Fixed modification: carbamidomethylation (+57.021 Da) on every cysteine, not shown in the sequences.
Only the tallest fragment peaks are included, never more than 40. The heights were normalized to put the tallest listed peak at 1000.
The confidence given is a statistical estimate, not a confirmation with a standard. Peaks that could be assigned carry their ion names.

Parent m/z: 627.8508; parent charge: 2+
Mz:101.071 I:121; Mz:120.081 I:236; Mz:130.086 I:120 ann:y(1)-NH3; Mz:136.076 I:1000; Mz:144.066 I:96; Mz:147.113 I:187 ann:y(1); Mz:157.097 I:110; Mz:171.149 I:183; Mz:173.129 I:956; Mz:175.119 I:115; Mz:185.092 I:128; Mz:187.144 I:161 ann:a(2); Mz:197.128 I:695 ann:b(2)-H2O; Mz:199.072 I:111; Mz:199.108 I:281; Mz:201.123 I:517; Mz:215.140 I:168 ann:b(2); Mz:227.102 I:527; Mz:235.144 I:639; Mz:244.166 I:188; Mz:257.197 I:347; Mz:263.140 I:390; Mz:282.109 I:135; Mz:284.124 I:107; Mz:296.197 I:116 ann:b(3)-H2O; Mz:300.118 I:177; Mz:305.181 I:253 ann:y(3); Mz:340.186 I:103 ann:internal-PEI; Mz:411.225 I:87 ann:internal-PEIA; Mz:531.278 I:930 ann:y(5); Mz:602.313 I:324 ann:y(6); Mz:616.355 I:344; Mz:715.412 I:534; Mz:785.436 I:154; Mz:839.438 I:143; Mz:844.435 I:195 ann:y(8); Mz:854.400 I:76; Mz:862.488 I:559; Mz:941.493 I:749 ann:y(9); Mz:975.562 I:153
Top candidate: ITVPEIAPETGK
Probability correct: 99%
Modified residues: none
Monoisotopic mass: 1253.6867 Da
Bond coverage: 7 of 11
Protein match: Oxidoreductase (gltA, S5ZM04)

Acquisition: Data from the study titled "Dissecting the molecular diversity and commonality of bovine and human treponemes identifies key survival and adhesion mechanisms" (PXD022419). Protein digestion was performed with trypsin. MS instrument: Q Exactive.